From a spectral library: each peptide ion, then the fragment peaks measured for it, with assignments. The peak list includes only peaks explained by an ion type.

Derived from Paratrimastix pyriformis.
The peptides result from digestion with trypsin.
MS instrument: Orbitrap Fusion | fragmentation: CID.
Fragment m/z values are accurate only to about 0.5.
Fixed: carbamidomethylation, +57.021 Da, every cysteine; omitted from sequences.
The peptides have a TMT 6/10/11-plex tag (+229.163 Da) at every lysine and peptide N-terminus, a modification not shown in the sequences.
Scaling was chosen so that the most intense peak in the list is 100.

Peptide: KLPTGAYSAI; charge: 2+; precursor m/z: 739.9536
478.33=8.0 <b5²⁺>; 513.86=38.3 <b6²⁺>;
559.46=2.2 <a1>; 581.33=16.2 <y6>;
582.31=1.3 <y6 iso1>; 587.40=13.9 <b1>;
595.34=64.3 <b7²⁺>; 629.84=26.9 <b8-H2O²⁺>;
638.87=100.0 <b8²⁺>; 672.52=3.0 <a2>;
674.40=79.0 <b9²⁺>; 683.39=18.9 <b2-NH3>;
700.47=18.3 <b2>; 730.89=15.7 <precursor-H2O²⁺>;
779.34=9.3 <y8>; 892.51=4.6 <y9>;
898.58=4.2 <b4>; 955.70=2.2 <b5>;
1026.78=9.6 <b6>; 1189.90=5.5 <b7>
Confidence: confident, 99%

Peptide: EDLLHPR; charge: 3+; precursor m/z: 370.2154
110.11=16.2 <Imm-H>; 175.18=13.0 <y1>;
205.21=40.7 <y3²⁺>; 254.19=3.5 <y2-H2O>;
261.77=9.2 <y4²⁺>; 272.22=100.0 <y2>;
318.34=48.0 <y5²⁺>; 359.21=4.0 <b1>;
364.29=10.0 <precursor-H2O³⁺>; 391.25=3.8 <y3-H2O>;
392.31=1.1 <y3-H2O iso1>; 409.23=82.9 <y3>;
410.11=11.3 <y3 iso1>; 419.29=32.9 <b5²⁺>;
474.25=67.7 <b2>; 522.28=11.2 <y4>;
523.34=1.4 <y4 iso1>; 587.33=73.3 <b3>;
700.49=57.6 <b4>
Confidence: confident, 99%

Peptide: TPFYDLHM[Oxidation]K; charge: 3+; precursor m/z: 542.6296
330.71=27.2 <y3²⁺>; 376.33=18.2 <y1>;
387.28=100.0 <y4²⁺>; 523.29=41.5 <y2>;
524.44=10.5 <y2 iso1>; 552.33=12.1 <b7²⁺>;
625.88=15.8 <b8²⁺>; 853.70=97.5 <b5>;
966.72=33.1 <b6>
Confidence: confident, 99%

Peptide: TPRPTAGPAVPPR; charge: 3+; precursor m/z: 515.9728
175.11=24.6 <y1>; 292.83=23.9 <b3²⁺>;
318.73=14.4 <y6²⁺>; 331.22=14.0 <b1>;
369.33=29.1 <y3>; 400.30=100.0 <a2>;
455.87=12.9 <b7²⁺>; 468.24=12.5 <y4>;
504.28=23.9 <b8²⁺>; 567.35=16.3 <b3-NH3>;
584.34=83.2 <b3>; 585.49=13.8 <b3 iso1>;
589.39=99.6 <b10²⁺>; 636.46=22.8 <y6>;
962.60=20.4 <y10>
Confidence: confident, 99%

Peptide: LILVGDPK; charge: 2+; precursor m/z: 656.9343
343.33=5.8 <b1>; 376.20=5.6 <y1>;
377.26=1.9 <y1 iso1>; 455.34=2.1 <y2-H2O>;
456.41=7.3 <b2>; 473.26=100.0 <y2>;
474.13=7.0 <y2 iso1>; 569.49=14.1 <b3>;
588.38=2.2 <y3>; 645.20=13.9 <y4>;
646.24=2.0 <y4 iso1>; 648.11=4.6 <precursor-H2O²⁺>;
668.56=10.5 <b4>; 725.50=3.4 <b5>;
744.60=5.3 <y5>; 840.55=95.9 <b6>;
841.72=6.0 <b6 iso1>; 857.55=5.3 <y6>;
970.53=4.2 <y7>
Confidence: confident, 99%